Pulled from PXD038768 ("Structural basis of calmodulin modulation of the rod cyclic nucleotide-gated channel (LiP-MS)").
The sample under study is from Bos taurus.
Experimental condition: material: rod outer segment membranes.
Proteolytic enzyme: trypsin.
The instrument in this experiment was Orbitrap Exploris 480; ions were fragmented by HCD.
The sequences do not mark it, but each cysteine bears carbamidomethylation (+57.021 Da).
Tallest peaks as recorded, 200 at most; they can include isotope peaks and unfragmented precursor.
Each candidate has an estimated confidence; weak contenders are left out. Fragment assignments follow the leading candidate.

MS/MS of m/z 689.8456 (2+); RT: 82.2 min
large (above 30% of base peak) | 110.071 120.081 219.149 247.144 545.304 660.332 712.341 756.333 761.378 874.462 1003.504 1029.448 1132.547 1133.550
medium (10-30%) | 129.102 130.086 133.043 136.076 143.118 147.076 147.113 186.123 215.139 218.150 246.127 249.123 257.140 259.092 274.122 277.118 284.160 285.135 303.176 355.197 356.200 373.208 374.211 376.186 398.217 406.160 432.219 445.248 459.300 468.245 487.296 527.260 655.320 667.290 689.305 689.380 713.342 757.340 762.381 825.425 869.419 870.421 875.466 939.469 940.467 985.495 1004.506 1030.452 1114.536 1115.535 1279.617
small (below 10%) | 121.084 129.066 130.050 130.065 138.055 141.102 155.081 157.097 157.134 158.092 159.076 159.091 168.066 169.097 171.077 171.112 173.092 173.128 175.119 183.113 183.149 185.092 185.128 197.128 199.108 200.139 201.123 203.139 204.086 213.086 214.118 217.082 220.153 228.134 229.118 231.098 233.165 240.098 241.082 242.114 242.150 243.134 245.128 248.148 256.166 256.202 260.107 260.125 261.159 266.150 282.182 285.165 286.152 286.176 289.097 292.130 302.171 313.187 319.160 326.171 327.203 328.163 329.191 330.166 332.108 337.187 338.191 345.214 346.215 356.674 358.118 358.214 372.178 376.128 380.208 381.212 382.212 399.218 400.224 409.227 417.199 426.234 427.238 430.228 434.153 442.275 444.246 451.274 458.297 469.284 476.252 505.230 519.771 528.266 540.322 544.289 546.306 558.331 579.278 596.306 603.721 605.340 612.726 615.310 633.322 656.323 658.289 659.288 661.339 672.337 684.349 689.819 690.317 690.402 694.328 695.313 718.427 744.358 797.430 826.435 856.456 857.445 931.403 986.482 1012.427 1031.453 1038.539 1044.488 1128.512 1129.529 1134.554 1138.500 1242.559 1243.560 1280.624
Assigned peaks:
147.076,y1
303.176,y2
432.219,y3
545.304,y4
660.332,y5
761.378,y6
874.462,y7
1003.504,y8
1132.547,y9
1279.617,y10
247.144,b2
376.186,b3
505.230,b4
129.066,y1-H2O
130.050,y1-NH3
285.165,y2-H2O
286.152,y2-NH3
744.358,y6-NH3
856.456,y7-H2O
985.495,y8-H2O
986.482,y8-NH3
1114.536,y9-H2O
219.149,a2
330.166,internal-LTD
372.178,internal-EEL
406.160,internal-FEE
120.081,imm. F
121.084,imm. F+i
220.153,a2+i
248.148,b2+i
546.306,y4+i
661.339,y5+i
762.381,y6+i
875.466,y7+i
1004.506,y8+i
1115.535,y9-H2O+i
1133.550,y9+i
1134.554,y9+2i
1280.624,y10+i
Match: VFEELTDIERQ
Match confidence: 99%
PTMs: none | Elemental formula: C60H95N15O22 | Monoisotopic mass: 1377.6776 Da | Error: -0.7 ppm | Cleavages seen: 10 of 10 | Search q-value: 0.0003 | Measured neutral mass: 1377.677 Da